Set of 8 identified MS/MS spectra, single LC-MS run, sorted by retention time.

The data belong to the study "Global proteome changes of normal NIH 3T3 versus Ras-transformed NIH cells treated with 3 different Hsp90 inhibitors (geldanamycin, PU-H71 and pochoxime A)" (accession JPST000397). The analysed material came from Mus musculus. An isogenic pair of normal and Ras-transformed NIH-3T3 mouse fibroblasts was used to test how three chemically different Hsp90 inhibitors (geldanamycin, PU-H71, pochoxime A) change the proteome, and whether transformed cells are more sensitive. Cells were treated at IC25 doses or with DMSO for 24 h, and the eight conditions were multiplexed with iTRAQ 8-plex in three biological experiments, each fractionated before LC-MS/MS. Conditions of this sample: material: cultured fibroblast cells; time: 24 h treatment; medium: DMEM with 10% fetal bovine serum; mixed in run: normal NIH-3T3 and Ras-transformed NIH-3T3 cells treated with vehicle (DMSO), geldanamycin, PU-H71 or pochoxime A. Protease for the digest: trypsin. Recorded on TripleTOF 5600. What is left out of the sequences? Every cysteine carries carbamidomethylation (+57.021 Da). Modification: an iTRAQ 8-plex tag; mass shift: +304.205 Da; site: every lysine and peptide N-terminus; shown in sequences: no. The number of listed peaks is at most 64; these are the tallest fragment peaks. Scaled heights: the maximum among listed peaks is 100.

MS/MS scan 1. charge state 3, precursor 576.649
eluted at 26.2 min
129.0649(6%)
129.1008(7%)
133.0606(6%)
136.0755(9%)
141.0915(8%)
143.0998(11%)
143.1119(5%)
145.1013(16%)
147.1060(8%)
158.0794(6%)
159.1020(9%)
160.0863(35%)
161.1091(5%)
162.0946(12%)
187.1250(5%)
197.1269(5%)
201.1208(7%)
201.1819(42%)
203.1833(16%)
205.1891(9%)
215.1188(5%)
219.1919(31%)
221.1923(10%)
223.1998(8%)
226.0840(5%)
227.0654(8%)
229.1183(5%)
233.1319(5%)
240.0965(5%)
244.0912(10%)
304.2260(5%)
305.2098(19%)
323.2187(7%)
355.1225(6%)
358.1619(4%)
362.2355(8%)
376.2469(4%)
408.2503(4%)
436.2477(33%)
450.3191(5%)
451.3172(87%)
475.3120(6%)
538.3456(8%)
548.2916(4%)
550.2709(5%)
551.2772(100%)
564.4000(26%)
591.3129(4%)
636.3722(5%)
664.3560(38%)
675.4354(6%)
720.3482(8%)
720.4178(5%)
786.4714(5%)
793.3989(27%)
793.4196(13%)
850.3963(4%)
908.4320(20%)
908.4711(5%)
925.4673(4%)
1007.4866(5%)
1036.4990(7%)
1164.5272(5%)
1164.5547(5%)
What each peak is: 201.1208 [internal DL-CO]; 229.1183 [internal DL]; 244.0912 [internal DQ]; 305.2098 [tag ion]; 358.1619 [internal DLE]; 408.2503 [a1]; 436.2477 [b1]; 451.3172 [y1]; 551.2772 [b2]; 564.4000 [y2]; 636.3722 [a3]; 664.3560 [b3]; 675.4354 [y3-NH3]; 793.3989 [b4]; 908.4320 [b5]; 1036.4990 [b6]; 1164.5547 [b7]
Top hit: MDLEDQQIK, 0.99
PTMs: only the fixed ones
Matched intensity: 49%
Order not shown by the fragments: none

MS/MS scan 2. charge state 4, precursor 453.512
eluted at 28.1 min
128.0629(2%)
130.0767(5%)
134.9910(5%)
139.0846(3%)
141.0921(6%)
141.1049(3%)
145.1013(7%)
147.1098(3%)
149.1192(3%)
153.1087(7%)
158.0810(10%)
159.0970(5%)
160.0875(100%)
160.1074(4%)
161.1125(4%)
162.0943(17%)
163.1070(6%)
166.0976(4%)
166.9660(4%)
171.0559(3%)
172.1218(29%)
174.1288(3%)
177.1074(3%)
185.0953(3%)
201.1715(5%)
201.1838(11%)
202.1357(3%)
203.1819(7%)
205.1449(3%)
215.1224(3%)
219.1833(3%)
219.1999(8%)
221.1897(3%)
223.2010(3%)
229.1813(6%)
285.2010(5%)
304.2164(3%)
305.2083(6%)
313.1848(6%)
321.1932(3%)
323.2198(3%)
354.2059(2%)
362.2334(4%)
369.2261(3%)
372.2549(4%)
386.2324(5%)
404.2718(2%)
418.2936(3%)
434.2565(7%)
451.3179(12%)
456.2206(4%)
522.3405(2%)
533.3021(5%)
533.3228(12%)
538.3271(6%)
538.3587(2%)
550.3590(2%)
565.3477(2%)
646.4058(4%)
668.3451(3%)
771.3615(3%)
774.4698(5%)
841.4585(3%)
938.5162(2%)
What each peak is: 418.2936 [b1]; 451.3179 [y1]; 533.3228 [b2]; 538.3587 [y2]; 646.4058 [b3]; 774.4698 [b4]; 841.4585 [y5]; 938.5162 [y6]
Top hit: IDLQVPSSESK, 0.90
PTMs: only the fixed ones
Matched intensity: 10%
Order not shown by the fragments: S7-E9

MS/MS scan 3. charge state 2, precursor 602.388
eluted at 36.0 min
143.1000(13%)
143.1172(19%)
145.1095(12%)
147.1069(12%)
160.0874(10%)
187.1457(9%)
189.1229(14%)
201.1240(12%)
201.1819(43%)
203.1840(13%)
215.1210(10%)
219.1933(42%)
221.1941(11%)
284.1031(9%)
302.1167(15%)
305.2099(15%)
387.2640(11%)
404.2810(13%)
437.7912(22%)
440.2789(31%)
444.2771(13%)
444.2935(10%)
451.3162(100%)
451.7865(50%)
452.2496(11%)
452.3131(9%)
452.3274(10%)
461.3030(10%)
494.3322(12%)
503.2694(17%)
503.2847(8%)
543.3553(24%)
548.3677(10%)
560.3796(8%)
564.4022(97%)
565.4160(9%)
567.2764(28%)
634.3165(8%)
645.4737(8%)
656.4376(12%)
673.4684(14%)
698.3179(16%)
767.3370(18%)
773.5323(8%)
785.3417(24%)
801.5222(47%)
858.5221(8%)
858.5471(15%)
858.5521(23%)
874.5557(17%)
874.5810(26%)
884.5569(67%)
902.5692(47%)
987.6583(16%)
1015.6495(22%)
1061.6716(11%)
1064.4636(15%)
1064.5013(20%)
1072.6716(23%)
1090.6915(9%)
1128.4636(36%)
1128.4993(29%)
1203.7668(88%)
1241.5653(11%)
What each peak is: 189.1229 [y2]; 305.2099 [tag ion]; 451.7865 [b5++]; 543.3553 [b2-NH3]; 560.3796 [b2]; 645.4737 [a3]; 656.4376 [b3-NH3]; 673.4684 [b3]; 773.5323 [a4]; 801.5222 [b4]; 884.5569 [b5-H2O]; 902.5692 [b5]; 987.6583 [a6]; 1015.6495 [b6]; 1072.6716 [b7]; 1203.7668 [p]
Top hit: RVLQTIGI, 0.99
PTMs: only the fixed ones
Matched intensity: 33%
Order not shown by the fragments: R1-V2

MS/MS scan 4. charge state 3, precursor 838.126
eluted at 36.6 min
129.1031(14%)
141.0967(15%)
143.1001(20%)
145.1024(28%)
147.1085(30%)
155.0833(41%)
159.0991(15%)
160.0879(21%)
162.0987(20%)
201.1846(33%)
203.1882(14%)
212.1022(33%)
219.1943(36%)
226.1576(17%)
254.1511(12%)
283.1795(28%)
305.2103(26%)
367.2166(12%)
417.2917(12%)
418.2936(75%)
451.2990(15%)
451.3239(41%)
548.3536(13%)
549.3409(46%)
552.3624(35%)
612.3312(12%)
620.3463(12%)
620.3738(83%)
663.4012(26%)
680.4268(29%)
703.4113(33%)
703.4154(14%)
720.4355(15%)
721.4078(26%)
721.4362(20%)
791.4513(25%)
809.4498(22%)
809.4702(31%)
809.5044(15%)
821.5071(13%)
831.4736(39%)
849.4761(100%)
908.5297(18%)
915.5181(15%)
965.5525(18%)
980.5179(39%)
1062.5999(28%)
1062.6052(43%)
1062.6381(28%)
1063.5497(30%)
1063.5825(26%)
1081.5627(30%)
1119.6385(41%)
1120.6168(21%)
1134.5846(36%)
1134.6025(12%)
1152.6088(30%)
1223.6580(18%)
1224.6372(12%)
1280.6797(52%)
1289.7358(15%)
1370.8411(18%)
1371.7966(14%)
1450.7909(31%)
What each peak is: 155.0833 [internal GP]; 212.1022 [internal GPG]; 254.1511 [internal PGV]; 305.2103 [tag ion]; 418.2936 [b1]; 451.3239 [y1]; 549.3409 [b2]; 552.3624 [y2]; 620.3738 [b3]; 663.4012 [y3-NH3]; 680.4268 [y3]; 703.4113 [b4-H2O]; 721.4078 [b4]; 791.4513 [y4-H2O]; 809.4702 [y4]; 831.4736 [b5-H2O]; 849.4761 [b5]; 908.5297 [y5]; 965.5525 [y6]; 980.5179 [b6]; 1062.6052 [y7]; 1063.5497 [b7-H2O]; 1081.5627 [b7]; 1119.6385 [y8]; 1134.6025 [b8-H2O]; 1152.6088 [b8]; 1223.6580 [b9]; 1280.6797 [b10]; 1289.7358 [y10]; 1450.7909 [b12]
Top hit: LMATQMTAAGLGPGVEQTK, 0.99
PTMs: only the fixed ones
Matched intensity: 62%
Order not shown by the fragments: none

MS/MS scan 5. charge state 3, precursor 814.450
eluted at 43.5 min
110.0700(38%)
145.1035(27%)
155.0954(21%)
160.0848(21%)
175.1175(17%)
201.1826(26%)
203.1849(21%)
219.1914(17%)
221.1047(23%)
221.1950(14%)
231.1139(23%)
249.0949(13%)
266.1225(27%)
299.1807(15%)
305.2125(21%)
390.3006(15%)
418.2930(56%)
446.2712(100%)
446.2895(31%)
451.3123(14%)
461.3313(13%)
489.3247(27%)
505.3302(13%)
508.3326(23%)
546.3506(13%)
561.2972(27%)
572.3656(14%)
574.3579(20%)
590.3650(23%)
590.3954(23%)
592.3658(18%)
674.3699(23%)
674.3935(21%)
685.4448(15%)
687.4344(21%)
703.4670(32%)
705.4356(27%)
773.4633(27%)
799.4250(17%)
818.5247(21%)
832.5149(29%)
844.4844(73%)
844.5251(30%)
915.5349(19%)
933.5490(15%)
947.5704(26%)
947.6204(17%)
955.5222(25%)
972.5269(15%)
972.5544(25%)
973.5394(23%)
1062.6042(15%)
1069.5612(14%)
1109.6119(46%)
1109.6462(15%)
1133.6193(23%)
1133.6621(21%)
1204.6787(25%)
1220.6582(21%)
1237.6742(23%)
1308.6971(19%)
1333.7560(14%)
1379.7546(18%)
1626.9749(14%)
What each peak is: 110.0700 [immonium H]; 175.1175 [y1]; 266.1225 [internal QH]; 305.2125 [tag ion]; 390.3006 [a1]; 418.2930 [b1]; 446.2712 [y4]; 461.3313 [a2]; 489.3247 [b2]; 561.2972 [y5]; 572.3656 [b3-H2O]; 674.3935 [y6]; 685.4448 [b4-H2O]; 703.4670 [b4]; 773.4633 [y7]; 799.4250 [b12++]; 832.5149 [b5]; 844.4844 [y8]; 915.5349 [b6-H2O]; 933.5490 [b6]; 955.5222 [y9-NH3]; 972.5544 [y9]; 1062.6042 [b7]; 1109.6119 [y10]; 1133.6193 [b8]; 1204.6787 [b9]; 1220.6582 [y11-NH3]; 1237.6742 [y11]; 1308.6971 [y12]; 1379.7546 [y13]
Top hit: LATLETEAAQHQAVIDGLTR, 0.99
PTMs: only the fixed ones
Matched intensity: 55%
Order not shown by the fragments: T3-L4, G17-T19

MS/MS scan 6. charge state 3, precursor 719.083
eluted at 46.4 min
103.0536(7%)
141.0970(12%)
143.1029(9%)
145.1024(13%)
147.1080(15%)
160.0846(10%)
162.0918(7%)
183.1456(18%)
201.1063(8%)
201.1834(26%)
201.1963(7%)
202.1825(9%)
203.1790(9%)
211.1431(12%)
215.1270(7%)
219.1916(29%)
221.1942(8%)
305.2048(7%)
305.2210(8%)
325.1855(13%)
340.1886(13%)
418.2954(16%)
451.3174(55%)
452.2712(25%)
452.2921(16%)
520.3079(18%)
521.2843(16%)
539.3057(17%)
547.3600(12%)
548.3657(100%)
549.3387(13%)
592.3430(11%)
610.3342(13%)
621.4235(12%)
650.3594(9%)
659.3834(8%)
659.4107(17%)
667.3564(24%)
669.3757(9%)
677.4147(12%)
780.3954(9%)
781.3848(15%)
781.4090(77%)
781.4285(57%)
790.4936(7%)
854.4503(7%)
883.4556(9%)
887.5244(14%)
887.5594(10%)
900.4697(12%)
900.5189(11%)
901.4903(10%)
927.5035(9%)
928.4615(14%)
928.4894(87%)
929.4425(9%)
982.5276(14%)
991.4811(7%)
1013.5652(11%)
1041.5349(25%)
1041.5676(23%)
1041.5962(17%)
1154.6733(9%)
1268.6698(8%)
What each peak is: 325.1855 [internal INP]; 340.1886 [internal PLE]; 451.3174 [y1]; 539.3057 [b2]; 548.3657 [y2]; 549.3387 [y7-NH3++]; 592.3430 [b3-H2O]; 659.4107 [y3-H2O]; 677.4147 [y3]; 781.4090 [b5]; 790.4936 [y4]; 887.5594 [y5]; 928.4894 [b6]; 1013.5652 [a7]; 1041.5676 [b7]; 1154.6733 [b8]; 1268.6698 [b9]
Top hit: FSAGNFLINPLEPK, 0.99
PTMs: only the fixed ones
Matched intensity: 43%
Order not shown by the fragments: F1-S2, A3-N5

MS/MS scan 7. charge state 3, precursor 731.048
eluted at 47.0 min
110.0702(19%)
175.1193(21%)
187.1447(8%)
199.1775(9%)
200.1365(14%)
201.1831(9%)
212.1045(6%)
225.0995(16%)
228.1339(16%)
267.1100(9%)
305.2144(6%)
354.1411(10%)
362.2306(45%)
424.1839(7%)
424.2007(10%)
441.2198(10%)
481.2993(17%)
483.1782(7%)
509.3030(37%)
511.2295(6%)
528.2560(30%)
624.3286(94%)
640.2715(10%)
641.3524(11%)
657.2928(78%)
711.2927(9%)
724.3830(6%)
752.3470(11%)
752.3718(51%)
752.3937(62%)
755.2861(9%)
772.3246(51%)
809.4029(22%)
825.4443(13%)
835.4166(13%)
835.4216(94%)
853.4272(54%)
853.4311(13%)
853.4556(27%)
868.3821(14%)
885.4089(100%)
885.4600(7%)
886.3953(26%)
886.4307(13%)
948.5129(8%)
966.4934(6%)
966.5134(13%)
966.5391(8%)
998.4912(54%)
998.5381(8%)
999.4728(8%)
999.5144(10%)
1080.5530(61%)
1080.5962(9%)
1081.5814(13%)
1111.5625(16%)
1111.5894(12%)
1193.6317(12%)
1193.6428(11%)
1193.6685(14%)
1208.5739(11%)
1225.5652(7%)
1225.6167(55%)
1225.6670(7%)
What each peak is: 110.0702 [immonium H]; 175.1193 [y1]; 212.1045 [y3-H2O++]; 225.0995 [internal SH]; 228.1339 [internal IN]; 267.1100 [internal HE]; 305.2144 [tag ion]; 354.1411 [internal ESH]; 362.2306 [b1]; 424.2007 [y3-NH3]; 441.2198 [y3]; 481.2993 [a2]; 509.3030 [b2]; 511.2295 [y4-NH3]; 528.2560 [y4]; 624.3286 [b3]; 640.2715 [y5-NH3]; 657.2928 [y5]; 752.3937 [b4]; 755.2861 [y6-NH3]; 772.3246 [y6]; 825.4443 [a5]; 835.4216 [b5-H2O]; 853.4311 [b5]; 868.3821 [y7-NH3]; 885.4089 [y7]; 948.5129 [b6-H2O]; 966.5134 [b6]; 998.4912 [y8]; 1080.5530 [b7]; 1111.5625 [y9]; 1193.6428 [b8]; 1208.5739 [y10-NH3]; 1225.6167 [y10]
Top hit: GFDQTINLILDESHER, 0.99
PTMs: only the fixed ones
Matched intensity: 71%
Order not shown by the fragments: H14-E15

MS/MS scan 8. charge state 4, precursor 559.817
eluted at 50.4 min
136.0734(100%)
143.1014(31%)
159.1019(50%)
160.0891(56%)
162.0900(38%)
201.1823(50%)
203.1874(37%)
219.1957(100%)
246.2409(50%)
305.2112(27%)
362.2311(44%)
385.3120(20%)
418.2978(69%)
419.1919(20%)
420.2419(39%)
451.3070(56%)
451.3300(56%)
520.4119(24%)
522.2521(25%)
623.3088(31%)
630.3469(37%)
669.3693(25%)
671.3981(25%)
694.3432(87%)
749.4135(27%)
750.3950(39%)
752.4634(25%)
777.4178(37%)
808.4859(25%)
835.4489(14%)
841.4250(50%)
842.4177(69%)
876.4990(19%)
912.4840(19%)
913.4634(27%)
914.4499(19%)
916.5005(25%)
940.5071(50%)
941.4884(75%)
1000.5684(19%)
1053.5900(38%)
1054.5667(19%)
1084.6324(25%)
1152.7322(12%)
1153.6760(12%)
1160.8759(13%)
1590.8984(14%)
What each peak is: 136.0734 [immonium Y]; 362.2311 [b1]; 451.3300 [y1]; 623.3088 [b4]; 694.3432 [b5]; 808.4859 [y4]; 841.4250 [b6]; 876.4990 [b7-CH4SO]; 940.5071 [b7]; 1053.5900 [b8]; 1084.6324 [y6]
Top hit: GM[Oxidation]GGAFVLVLYDEIK, 0.99
PTMs: oxidation on M2
Matched intensity: 30%
Order not shown by the fragments: M2-G4, L10-Y11, D12-I14